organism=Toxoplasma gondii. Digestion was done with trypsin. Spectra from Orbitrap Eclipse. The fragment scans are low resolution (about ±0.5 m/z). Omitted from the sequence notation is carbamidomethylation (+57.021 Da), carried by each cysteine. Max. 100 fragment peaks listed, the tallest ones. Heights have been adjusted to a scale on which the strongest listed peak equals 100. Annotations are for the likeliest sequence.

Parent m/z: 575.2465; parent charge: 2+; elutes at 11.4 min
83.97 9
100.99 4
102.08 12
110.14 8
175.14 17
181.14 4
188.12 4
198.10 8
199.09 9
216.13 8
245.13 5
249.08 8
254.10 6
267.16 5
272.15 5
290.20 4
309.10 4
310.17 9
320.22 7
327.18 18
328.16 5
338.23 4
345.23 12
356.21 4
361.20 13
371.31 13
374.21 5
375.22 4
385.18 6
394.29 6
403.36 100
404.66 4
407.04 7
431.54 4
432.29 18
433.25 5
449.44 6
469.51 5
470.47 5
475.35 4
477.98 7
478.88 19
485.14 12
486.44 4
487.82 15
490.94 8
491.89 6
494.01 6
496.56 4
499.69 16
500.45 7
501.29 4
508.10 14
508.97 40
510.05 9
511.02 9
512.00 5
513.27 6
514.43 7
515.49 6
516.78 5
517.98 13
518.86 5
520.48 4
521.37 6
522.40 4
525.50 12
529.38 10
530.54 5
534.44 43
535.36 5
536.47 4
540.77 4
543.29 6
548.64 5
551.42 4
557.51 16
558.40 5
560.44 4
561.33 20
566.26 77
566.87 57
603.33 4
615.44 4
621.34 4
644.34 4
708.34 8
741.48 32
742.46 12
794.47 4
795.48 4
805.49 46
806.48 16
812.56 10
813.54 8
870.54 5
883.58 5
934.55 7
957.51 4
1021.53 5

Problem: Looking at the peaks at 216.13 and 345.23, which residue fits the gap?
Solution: gap=129.10; residue=glutamate (E); residue mass=129.04

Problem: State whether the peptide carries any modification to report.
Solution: Yep: oxidation on M5.

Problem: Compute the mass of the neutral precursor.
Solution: Take the m/z, subtract 1.00728, multiply what remains by 2, and you get 1148.478 Da.

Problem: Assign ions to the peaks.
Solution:
175.14 → y1 +R
290.20 → y2 +D
361.20 → y3 +A
432.29 → y4 +A
561.33 → y5 +E
708.34 → y6 +M(ox)
805.49 → y7 +P
403.36 → y7(2+)
934.55 → y8 +E
1021.53 → y9 +S
216.13 → b2 +QS
345.23 → b3 +E
543.29 → y5-H2O
198.10 → b2-H2O
199.09 → b2-NH3
327.18 → b3-H2O
957.51 → b9-H2O
188.12 → a2
566.26 → p-H2O(2+)
433.25 → y4 isotope
806.48 → y7 isotope

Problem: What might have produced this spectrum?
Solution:
  QSEPM(ox)EAADR (confidence 99%)